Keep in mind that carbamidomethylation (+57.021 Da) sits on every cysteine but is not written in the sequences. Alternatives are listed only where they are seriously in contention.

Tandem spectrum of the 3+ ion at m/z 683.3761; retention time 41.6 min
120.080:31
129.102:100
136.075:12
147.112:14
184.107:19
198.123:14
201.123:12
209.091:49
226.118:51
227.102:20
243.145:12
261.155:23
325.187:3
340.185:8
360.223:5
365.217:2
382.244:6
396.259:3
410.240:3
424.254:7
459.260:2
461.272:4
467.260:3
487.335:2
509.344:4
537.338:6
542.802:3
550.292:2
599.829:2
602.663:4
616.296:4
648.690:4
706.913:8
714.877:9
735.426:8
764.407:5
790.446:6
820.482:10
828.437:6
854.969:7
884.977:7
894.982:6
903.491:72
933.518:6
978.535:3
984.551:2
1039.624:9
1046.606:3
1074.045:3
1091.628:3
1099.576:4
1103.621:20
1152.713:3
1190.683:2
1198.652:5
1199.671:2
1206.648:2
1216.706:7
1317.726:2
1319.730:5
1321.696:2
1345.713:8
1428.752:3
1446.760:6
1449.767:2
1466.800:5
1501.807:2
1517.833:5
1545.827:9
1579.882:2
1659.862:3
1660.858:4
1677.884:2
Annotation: 147.112 = y1 +K, 261.155 = y2 +N, 360.223 = y3 +V, 461.272 = y4 +T, 978.535 = y8, 1091.628 = y9 +I, 1190.683 = y10 +V, 1319.730 = y11 +E, 1466.800 = y12 +F, 1579.882 = y13 +I, 790.446 = y13++, 854.969 = y14++ +E, 903.491 = y15++ +P, 602.663 = y15+++, 243.145 = b2 +NK, 129.102 = y1-H2O, 1449.767 = y12-NH3, 894.982 = y15-NH3++, 226.118 = b2-NH3, 340.185 = int. PEI, 616.296 = int. PEIFE, 120.080 = F immonium
Proposed peptides:
1) NKPEIFEVIRDVFTVNK	99%
Modifications: none
Monoisotopic mass: 2047.1102 Da
Protein match: Protein unc-13 homolog B (UNC13B, O14795)
Protein positions: 561-577
Protein's organism: Homo sapiens
Order not fixed by the main ion series: N1-K2, R10-F13

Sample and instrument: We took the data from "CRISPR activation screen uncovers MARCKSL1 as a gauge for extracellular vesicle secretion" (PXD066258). Sample: Homo sapiens. Proteins were subjected to digestion with trypsin. The peptide ions were fragmented by HCD.